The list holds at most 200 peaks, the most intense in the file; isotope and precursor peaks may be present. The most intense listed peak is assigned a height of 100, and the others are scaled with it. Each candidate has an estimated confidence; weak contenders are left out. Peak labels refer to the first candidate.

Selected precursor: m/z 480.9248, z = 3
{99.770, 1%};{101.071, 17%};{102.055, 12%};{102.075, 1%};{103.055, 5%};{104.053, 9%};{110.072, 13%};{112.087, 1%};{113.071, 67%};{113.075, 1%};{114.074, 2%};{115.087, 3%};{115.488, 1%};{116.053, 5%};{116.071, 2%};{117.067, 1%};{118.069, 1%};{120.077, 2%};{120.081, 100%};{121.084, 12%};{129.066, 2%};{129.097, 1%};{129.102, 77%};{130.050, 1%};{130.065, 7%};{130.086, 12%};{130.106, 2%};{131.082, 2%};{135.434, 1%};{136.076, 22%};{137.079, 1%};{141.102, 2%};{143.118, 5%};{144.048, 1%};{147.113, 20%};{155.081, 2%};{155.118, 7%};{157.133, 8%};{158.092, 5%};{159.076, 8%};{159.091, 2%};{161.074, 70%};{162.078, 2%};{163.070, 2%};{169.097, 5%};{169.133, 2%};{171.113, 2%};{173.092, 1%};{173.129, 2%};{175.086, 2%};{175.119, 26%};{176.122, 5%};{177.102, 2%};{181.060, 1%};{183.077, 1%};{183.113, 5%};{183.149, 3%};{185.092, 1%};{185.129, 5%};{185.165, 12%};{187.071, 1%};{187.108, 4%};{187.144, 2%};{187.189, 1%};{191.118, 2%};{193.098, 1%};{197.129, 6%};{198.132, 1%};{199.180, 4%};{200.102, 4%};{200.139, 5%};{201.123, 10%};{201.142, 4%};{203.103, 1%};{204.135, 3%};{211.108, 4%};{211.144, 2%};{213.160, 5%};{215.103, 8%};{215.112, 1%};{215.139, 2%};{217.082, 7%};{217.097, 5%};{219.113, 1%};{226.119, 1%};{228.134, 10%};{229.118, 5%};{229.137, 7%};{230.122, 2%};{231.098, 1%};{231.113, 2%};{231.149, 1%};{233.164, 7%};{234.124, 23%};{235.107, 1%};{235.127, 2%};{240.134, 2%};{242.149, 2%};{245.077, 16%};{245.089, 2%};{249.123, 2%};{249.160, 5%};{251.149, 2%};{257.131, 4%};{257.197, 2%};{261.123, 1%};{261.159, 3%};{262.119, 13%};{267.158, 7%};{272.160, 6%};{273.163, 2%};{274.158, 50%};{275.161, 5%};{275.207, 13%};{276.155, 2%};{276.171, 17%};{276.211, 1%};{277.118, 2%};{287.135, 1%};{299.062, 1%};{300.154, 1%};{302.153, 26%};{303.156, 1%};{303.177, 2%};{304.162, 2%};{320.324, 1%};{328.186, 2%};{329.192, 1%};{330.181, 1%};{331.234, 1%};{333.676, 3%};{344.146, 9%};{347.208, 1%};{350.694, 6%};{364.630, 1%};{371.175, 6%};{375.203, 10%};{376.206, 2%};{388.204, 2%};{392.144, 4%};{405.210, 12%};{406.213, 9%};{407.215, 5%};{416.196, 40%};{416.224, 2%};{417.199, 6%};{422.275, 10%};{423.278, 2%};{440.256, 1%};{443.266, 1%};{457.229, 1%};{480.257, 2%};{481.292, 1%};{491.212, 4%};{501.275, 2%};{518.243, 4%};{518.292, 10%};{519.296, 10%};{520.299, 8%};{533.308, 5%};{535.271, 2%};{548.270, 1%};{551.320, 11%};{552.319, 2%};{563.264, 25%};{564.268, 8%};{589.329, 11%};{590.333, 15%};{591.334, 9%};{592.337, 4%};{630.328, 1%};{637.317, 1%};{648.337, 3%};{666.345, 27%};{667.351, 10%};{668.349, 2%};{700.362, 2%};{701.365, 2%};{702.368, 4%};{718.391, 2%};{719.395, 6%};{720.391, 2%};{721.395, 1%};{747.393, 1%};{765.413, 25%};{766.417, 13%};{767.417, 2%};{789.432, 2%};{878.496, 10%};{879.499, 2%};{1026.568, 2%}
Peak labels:
  102.055 Imm-E
  104.053 Imm-M
  120.081 Imm-F
  121.084 Imm-F 13C
  129.102 y1-H2O
  130.086 y1-NH3
  147.113 y1
  161.074 a1
  162.078 a1 13C
  185.165 int. LV-CO
  187.108 int. VD-CO
  200.139 int. IN-CO
  213.160 int. LV
  215.103 int. VD
  217.082 int. DE-CO
  228.134 int. IN
  233.164 int. FL-CO
  234.124 int. NF-CO
  235.127 int. NF-CO 13C
  245.077 int. DE
  249.123 int. EF-CO
  257.197 y2-H2O
  261.159 int. FL
  262.119 int. NF
  267.158 y4-H2O++
  274.158 a2
  275.161 a2 13C
  275.207 y2
  276.171 int. FK
  276.211 y2 13C
  277.118 int. EF
  302.153 b2
  303.156 b2 13C
  328.186 int. LVD
  333.676 y5++
  344.146 int. VDE
  375.203 int. INF
  376.206 int. INF 13C
  388.204 a3
  392.144 int. DEF
  405.210 int. EFK
  416.196 b3
  417.199 b3 13C
  422.275 y3
  423.278 y3 13C
  457.229 int. LVDE
  491.212 int. VDEF
  533.308 y4-H2O
  535.271 a4
  551.320 y4
  552.319 y4 13C
  563.264 b4
  564.268 b4 13C
  648.337 y5-H2O
  666.345 y5
  667.351 y5 13C
  668.349 y5 13C2
  765.413 y6
  766.417 y6 13C
  767.417 y6 13C2
  878.496 y7
  879.499 y7 13C
Peptide matches:
1. (cam)-MINFLVDEFKK, probability 0.75
2. other, probability 0.25
Measured neutral mass: 1439.753 Da

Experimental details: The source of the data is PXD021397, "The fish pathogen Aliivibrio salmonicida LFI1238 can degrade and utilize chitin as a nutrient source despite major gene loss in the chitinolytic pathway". Sample from Aliivibrio salmonicida LFI1238. enzyme=trypsin. Acquisition: HCD on Q Exactive.